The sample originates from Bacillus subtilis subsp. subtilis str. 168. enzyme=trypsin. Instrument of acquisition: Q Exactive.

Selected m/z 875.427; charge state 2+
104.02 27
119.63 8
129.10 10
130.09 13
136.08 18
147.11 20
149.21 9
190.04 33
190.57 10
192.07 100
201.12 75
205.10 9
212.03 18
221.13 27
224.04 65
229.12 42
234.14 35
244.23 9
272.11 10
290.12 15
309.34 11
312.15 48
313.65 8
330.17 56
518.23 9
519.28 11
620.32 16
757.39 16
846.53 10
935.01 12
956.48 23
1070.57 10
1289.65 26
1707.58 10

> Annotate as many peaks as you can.
129.10 y1-H2O, 130.09 y1-NH3, 136.08 Y immonium, 147.11 y1, 201.12 a2, 229.12 b2, 234.14 y2, 272.11 internal-TMG-H2O, 290.12 internal-TMG, 312.15 b3-H2O, 330.17 b3, 518.23 b5, 519.28 y5, 620.32 y6, 757.39 y7, 956.48 y9, 1289.65 y12

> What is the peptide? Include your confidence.
DITMGYLAQHTGLDSK - 0.99